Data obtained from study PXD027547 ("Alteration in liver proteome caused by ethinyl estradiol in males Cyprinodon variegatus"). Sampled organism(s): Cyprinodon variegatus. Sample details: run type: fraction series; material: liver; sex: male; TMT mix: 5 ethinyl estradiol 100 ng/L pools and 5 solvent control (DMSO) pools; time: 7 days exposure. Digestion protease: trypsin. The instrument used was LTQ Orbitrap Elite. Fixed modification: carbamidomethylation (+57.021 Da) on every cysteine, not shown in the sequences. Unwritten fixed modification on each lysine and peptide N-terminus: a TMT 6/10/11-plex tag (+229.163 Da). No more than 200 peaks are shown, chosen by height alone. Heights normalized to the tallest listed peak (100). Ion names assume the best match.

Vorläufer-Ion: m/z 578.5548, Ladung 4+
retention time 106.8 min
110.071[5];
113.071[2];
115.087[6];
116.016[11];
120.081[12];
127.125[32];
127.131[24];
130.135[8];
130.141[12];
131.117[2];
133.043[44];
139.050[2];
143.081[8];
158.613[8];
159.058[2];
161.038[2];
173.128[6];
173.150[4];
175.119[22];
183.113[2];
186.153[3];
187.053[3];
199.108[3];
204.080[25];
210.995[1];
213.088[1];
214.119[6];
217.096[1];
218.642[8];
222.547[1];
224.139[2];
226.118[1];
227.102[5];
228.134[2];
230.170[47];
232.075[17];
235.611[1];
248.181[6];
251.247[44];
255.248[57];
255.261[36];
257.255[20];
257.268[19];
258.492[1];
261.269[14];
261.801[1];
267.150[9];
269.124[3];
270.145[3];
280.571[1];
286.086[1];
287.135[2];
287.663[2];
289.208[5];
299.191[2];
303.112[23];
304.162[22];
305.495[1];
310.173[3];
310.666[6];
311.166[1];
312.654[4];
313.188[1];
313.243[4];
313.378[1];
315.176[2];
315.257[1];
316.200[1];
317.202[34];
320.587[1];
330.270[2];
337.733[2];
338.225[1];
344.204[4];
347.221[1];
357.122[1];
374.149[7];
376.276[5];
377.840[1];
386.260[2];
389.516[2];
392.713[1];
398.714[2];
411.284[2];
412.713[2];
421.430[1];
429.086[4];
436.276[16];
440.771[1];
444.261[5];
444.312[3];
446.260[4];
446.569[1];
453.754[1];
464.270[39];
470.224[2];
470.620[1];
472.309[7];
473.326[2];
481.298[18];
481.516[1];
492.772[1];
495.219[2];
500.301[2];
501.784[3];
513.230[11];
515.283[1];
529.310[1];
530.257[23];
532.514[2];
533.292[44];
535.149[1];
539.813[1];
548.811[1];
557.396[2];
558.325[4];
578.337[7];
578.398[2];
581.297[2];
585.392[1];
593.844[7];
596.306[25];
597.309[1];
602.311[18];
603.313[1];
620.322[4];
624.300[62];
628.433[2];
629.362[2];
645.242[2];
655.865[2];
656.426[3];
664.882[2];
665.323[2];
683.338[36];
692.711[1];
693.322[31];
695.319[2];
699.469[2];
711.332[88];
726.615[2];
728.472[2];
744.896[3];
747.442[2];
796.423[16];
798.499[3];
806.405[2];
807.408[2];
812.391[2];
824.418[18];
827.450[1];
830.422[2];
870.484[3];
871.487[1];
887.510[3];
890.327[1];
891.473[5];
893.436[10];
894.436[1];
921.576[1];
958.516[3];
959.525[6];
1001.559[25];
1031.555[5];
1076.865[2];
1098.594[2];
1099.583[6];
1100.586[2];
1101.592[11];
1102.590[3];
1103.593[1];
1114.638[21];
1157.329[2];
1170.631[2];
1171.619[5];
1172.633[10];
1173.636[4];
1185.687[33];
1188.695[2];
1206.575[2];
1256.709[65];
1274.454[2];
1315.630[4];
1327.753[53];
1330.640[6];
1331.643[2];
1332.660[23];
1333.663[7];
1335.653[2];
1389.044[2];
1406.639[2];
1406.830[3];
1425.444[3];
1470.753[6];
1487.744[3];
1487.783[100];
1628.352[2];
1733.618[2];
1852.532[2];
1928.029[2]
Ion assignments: 115.09 = internal-AA-CO | 120.08 = Imm-F | 127.13 = reporter | 127.13 = reporter | 130.14 = reporter | 130.14 = reporter | 133.04 = Imm-C(cam) | 143.08 = internal-AA | 175.12 = y1 | 199.11 = internal-PE-CO | 204.08 = internal-CA-CO | 214.12 = internal-AAA | 227.10 = internal-PE | 228.13 = internal-LN | 230.17 = whole tag | 232.08 = internal-CA | 287.14 = y2-NH3 | 289.21 = a1 | 303.11 = internal-CAA | 304.16 = y2 | 317.20 = b1 | 374.15 = internal-CAAA | 436.28 = a2 | 444.26 = y5++ | 444.31 = internal-NK-CO | 446.26 = b2-H2O | 464.27 = b2 | 472.31 = internal-NK | 492.77 = y6-NH3++ | 513.23 = y4-NH3 | 530.26 = y4 | 585.39 = internal-LNK | 596.31 = a3 | 597.31 = a3 isotope | 624.30 = b3 | 655.87 = y10-NH3++ | 656.43 = internal-ALNK | 683.34 = a4 | 693.32 = b4-H2O | 711.33 = b4 | 796.42 = a5 | 806.41 = b5-H2O | 807.41 = b5-H2O isotope | 824.42 = b5 | 870.48 = y5-NH3 | 871.49 = y5-NH3 isotope | 887.51 = y5 | 891.47 = b12++ | 1001.56 = y6 | 1114.64 = y7 | 1185.69 = y8 | 1256.71 = y9 | 1327.75 = y10 | 1470.75 = y11-NH3 | 1487.78 = y11
Likeliest peptide: SFCSICAAALNKPEER
Estimated confidence: 99%
Calculated monoisotopic mass: 2310.1866 Da; Precursor mass error: +1.5 ppm; Share of listed intensity explained: 62%; Bond coverage: 14 of 15; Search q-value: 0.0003; Source protein: D-dopachrome decarboxylase (A0A3Q2CSB7); Residues: 22-37; Taxon: Cyprinodon variegatus; Order not shown by the fragments: P13-E14